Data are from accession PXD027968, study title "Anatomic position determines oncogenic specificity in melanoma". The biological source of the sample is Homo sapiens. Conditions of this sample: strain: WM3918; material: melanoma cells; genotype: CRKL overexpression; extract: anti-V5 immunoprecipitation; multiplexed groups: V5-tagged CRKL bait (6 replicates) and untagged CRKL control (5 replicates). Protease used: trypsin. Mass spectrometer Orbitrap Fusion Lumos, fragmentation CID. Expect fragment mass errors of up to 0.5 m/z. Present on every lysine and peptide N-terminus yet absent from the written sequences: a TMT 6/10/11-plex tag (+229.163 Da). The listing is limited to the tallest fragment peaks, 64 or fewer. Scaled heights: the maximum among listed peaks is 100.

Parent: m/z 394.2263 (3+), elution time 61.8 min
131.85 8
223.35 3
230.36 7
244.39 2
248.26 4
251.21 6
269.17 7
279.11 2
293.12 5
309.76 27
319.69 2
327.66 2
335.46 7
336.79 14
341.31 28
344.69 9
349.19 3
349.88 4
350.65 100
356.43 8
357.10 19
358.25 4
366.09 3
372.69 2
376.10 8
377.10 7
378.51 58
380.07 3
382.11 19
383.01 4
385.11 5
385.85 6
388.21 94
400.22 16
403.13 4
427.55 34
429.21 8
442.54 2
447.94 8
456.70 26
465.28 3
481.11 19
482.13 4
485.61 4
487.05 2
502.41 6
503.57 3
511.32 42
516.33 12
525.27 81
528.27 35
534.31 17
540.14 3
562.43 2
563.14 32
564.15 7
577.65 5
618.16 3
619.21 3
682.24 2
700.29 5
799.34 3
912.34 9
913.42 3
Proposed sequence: AFDHVLHL - 98%
PTMs: only the fixed ones; Molecular formula: C53[13C]4H86N13[15N]O13; Monoisotopic mass: 1179.6603 Da; Precursor error: -2.8 ppm; Intensity explained: 53%; Bond coverage: 5 of 7; Protein: Nucleolar protein 6 (NOL6, Q9H6R4); Protein positions: 469-476; Taxon: Homo sapiens; Measured neutral mass: 1179.657 Da; Termini: one end was not made by the enzyme; Order not shown by the fragments: A1-D3
Annotation:
131.85 8 y1
223.35 3 unknown
230.36 7 unknown
244.39 2 unknown
248.26 4 unknown
251.21 6 unknown
269.17 7 unknown
279.11 2 unknown
293.12 5 unknown
309.76 27 y5^2
319.69 2 unknown
327.66 2 unknown
335.46 7 unknown
336.79 14 unknown
341.31 28 unknown
344.69 9 unknown
349.19 3 unknown
349.88 4 unknown
350.65 100 b4^2
356.43 8 unknown
357.10 19 unknown
358.25 4 unknown
366.09 3 unknown
372.69 2 unknown
376.10 8 unknown
377.10 7 unknown
378.51 58 unknown
380.07 3 unknown
382.11 19 y3
383.01 4 y3 M+1
385.11 5 unknown
385.85 6 unknown
388.21 94 precursor-H2O^3
400.22 16 b5^2
403.13 4 unknown
427.55 34 unknown
429.21 8 unknown
442.54 2 unknown
447.94 8 unknown
456.70 26 b6^2
465.28 3 unknown
481.11 19 y4
482.13 4 y4 M+1
485.61 4 unknown
487.05 2 unknown
502.41 6 unknown
503.57 3 unknown
511.32 42 unknown
516.33 12 b7-H2O^2
525.27 81 b7^2
528.27 35 unknown
534.31 17 unknown
540.14 3 unknown
562.43 2 unknown
563.14 32 b3
564.15 7 b3 M+1
577.65 5 unknown
618.16 3 y5
619.21 3 unknown
682.24 2 unknown
700.29 5 b4
799.34 3 b5
912.34 9 b6
913.42 3 b6 M+1